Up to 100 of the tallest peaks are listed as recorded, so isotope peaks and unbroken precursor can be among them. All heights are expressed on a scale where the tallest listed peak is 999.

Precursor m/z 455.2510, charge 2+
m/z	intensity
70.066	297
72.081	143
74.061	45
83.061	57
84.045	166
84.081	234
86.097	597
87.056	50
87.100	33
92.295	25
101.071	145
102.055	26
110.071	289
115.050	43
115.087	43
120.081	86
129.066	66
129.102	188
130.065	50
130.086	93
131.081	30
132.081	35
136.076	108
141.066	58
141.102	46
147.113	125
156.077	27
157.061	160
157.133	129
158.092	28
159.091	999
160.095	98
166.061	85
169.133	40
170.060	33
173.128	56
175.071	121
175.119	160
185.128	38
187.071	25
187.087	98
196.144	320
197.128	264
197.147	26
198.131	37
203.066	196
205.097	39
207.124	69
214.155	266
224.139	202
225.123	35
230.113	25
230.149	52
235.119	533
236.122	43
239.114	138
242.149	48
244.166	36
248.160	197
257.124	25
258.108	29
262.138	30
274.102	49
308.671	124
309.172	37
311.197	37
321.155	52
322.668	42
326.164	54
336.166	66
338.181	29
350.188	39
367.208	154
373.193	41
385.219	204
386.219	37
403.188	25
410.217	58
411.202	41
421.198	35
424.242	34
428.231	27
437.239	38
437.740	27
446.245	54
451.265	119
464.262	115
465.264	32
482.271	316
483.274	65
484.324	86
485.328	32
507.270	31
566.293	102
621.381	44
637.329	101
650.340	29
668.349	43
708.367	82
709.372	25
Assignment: QLWPHTK (0.99)
Calculated mass: 908.4868 Da; Error: +0.7 ppm; Matched intensity: 61%; Bonds covered: 5 of 6; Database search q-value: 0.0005; Order taken from the database: Q1-L2
Annotation: 70.066 imm. P, 74.061 imm. T, 84.045 imm. Q-NH3, 84.081 imm. K-NH3, 86.097 imm. L/I, 87.100 imm. L/I isotope, 101.071 a1+, 110.071 imm. H, 129.102 y1-H2O+, 130.086 y1-NH3+, 147.113 y1+, 159.091 imm. W, 160.095 imm. W isotope, 207.124 int PH-CO, 214.155 a2+, 224.139 b2-H2O+, 225.123 b2-NH3+, 230.149 y2-H2O+, 235.119 int PH, 236.122 int PH isotope, 239.114 int HT, 242.149 b2+, 248.160 y2+, 322.668 b5-H2O++, 326.164 y5-NH3++, 336.166 int PHT, 367.208 y3-H2O+, 373.193 b6-H2O++, 385.219 y3+, 386.219 y3+ isotope, 410.217 b3-H2O+, 411.202 b3-NH3+, 421.198 int WPH, 428.231 b3+, 446.245 prec-H2O++, 464.262 y4-H2O+, 465.264 y4-H2O+ isotope, 482.271 y4+, 483.274 y4+ isotope, 507.270 b4-H2O+, 650.340 y5-H2O+, 668.349 y5+

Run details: The proteins had been digested by trypsin. Fragmentation was carried out by HCD.